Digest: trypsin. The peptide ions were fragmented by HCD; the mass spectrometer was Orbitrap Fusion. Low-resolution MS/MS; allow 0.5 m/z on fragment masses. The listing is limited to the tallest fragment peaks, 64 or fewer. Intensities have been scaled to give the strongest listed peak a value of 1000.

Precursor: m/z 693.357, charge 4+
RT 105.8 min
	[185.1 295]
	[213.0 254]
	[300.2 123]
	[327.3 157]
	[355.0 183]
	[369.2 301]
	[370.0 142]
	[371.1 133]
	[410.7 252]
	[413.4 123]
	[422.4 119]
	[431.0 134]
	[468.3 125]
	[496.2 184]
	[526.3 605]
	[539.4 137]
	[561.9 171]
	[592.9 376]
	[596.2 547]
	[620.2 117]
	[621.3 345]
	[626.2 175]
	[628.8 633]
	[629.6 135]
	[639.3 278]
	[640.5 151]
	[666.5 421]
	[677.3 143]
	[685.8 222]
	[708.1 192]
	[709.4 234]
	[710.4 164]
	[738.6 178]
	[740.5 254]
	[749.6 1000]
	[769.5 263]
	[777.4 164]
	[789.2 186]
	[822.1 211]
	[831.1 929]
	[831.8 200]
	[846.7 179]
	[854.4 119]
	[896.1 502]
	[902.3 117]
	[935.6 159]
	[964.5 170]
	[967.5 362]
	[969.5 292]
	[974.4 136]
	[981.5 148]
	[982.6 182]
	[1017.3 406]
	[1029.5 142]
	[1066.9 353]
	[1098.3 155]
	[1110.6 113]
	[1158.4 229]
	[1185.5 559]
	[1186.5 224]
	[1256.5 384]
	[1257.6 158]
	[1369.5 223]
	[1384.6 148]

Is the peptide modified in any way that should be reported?
Negative.

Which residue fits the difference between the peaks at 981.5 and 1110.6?
The spacing of 129.1 matches glutamate (E), whose residue mass is 129.0.

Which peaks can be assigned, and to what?
a2 or y3^2 at 185.1; b2 at 213.0; y3 at 369.2; y4 at 468.3; b5 at 526.3; y6 at 596.2; b6-H2O at 621.3; y12^2 at 628.8; b6 at 639.3; y18^3 at 640.5; y13^2 at 685.8; y7 at 709.4; y15-H2O^2 at 740.5; y15^2 at 749.6; y16^2 at 831.1; b17^2 at 902.3; b9-NH3 at 964.5; y9 at 967.5; b9 at 981.5; y19^2 at 1017.3; y20^2 at 1066.9; b10 at 1110.6; y22^2 at 1158.4; y11 at 1185.5; y11 M+1 at 1186.5; y12 at 1256.5; y12 M+1 at 1257.6; y13 at 1369.5; b13-NH3 at 1384.6

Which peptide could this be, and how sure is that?
LVLEALVNEEYGAIASMEEIGAVGHR, probability 99%